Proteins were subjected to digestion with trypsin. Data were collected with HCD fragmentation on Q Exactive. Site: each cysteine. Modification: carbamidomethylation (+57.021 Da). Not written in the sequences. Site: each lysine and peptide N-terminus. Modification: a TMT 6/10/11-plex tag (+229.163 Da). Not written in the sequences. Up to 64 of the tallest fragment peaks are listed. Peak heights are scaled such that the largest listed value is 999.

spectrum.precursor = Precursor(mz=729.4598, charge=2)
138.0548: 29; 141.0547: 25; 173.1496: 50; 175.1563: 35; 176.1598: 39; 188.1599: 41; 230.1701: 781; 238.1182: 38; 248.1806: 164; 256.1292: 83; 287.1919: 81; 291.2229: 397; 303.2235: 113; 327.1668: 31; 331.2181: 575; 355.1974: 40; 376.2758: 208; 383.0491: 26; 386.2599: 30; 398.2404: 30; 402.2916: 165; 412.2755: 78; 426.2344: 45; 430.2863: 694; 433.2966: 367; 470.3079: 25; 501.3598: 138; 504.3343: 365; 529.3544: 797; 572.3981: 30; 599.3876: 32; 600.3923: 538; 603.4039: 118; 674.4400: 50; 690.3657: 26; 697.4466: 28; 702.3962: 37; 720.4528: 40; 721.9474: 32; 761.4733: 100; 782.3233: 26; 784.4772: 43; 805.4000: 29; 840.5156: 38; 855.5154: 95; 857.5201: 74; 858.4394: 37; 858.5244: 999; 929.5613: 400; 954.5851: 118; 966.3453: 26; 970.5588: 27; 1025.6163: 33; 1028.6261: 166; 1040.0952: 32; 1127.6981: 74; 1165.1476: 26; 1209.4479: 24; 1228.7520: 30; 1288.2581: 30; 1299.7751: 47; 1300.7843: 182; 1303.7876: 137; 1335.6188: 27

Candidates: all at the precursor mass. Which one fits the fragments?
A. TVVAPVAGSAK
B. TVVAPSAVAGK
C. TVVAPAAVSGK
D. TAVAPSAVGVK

Option B. b and y ions matched to peaks: 11 for A, 19 for B, 13 for C and 3 for D.

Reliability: 99%
Peak identities: 230.1701 -> tag ion, 238.1182 -> internal APS-H2O, 256.1292 -> internal APS, 303.2235 -> a1, 327.1668 -> internal APSA, 331.2181 -> b1, 355.1974 -> internal VAPS, 376.2758 -> y1, 402.2916 -> a2, 412.2755 -> b2-H2O, 426.2344 -> internal PSAVA, 430.2863 -> b2, 433.2966 -> y2, 501.3598 -> a3, 504.3343 -> y3, 529.3544 -> b3, 572.3981 -> a4, 600.3923 -> b4, 603.4039 -> y4, 674.4400 -> y5, 697.4466 -> b5, 720.4528 -> parent-H2O++, 761.4733 -> y6, 784.4772 -> b6, 840.5156 -> y7-H2O, 855.5154 -> b7, 858.5244 -> y7, 929.5613 -> y8, 954.5851 -> b8, 1025.6163 -> b9, 1028.6261 -> y9, 1127.6981 -> y10